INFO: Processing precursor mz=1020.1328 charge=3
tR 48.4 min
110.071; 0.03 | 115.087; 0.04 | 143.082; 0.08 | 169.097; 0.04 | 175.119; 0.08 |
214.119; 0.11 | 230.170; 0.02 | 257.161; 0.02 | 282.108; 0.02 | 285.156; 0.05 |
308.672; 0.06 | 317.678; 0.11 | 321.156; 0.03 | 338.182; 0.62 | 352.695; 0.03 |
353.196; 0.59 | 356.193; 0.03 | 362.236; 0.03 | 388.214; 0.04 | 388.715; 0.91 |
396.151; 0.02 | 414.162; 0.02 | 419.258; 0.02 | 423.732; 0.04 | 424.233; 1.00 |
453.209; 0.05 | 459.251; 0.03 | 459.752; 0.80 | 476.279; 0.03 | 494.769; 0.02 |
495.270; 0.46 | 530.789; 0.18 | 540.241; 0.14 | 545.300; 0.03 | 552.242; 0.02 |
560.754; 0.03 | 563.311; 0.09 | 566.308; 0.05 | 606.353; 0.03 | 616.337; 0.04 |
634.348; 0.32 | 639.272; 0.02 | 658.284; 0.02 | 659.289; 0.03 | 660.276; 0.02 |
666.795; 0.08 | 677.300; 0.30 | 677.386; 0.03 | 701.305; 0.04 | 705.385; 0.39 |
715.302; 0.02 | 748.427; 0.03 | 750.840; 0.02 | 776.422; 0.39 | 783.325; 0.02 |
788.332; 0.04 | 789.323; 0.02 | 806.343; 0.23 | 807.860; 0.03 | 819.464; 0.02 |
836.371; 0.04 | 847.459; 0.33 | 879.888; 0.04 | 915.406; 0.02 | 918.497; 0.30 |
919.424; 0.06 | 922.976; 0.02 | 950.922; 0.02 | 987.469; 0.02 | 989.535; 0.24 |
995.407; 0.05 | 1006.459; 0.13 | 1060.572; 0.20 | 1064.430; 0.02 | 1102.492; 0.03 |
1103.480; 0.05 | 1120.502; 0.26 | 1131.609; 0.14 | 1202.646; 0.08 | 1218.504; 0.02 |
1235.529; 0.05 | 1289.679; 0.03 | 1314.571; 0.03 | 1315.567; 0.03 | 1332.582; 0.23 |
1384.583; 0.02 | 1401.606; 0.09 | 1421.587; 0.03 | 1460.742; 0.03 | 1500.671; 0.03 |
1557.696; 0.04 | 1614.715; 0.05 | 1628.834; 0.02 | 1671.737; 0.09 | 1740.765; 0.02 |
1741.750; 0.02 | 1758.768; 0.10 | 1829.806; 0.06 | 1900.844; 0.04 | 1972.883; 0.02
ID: (tmtpro)-GGGSAAAAAAAAASGGGVS(ph)PDNSIEHSDYR (prob. 0.99)
PTMs: a TMTpro tag on the N-terminus and phosphorylation on S19 | Calculated monoisotopic mass: 3057.3750 Da | Mass error: +0.5 ppm | Explained intensity: 58% | Bond coverage: 26 of 29 | Source protein: Pre-B-cell leukemia transcription factor 2 (PBX2, P40425) | Measured neutral mass: 3057.377 Da | Order not fixed by the main ion series: V18-S19
Fragment assignments:
y2 338.182
b6 705.385
b7 776.422
b8 847.459
b5 634.348
b9 918.497
y5 677.300
y9 1120.502
b10 989.535
y11 1332.582
y6 806.343
b11 1060.572
b12 1131.609
y4 540.241
y8 1006.459
internal AAA 214.119
y17-H3PO4 1758.768
y12-H3PO4 1401.606
b4 563.311
y16-H3PO4 1671.737
y11++ 666.795
internal AA 143.082
y1 175.119
b13 1202.646
y7 919.424
y18-H3PO4 1829.806
internal AAAA 285.156
y3 453.209
y10 1235.529
y15-H3PO4 1614.715
y9-NH3 1103.480
b5-H2O 616.337
y6-H2O 788.332
y12-H3PO4++ 701.305
internal AA-CO 115.087
y14-H3PO4 1557.696
y17-H3PO4++ 879.888
y16-H3PO4++ 836.371
y19-H3PO4 1900.844
imm(H) 110.071
y13-H3PO4 1500.671
b14 1289.679
y11-NH3 1315.567
y9++ 560.754
y9-H2O 1102.492
y11-H2O 1314.571
b4-H2O 545.300
y15-H3PO4++ 807.860
b3 476.279
b1 362.236
a5 606.353
a6 677.386
b17 1460.742
a7 748.427
y5-H2O 659.289
y2-NH3 321.156
y18-H3PO4++ 915.406
y9-NH3++ 552.242
y13-H3PO4++ 750.840
y10-NH3 1218.504
precursor-H3PO4+++ 987.469
y6-NH3 789.323
b2 419.258
a8 819.464
y19-H3PO4++ 950.922
y5-NH3 660.276
b19-H3PO4 1628.834
y11-NH3++ 658.284
internal PDNS 414.162

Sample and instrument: The sample analysed here came from Homo sapiens. Recorded for this sample: strain: HEC-50B; material: cells; time: 12 days culture; extract: phosphopeptides (Fe-NTA enrichment); mixed conditions: wild type and MAPK14 knockout, 2D monolayer and 3D spheroid; fraction: 1. enzyme=trypsin. Fragmentation was carried out by HCD, with Orbitrap Exploris 480 as the instrument.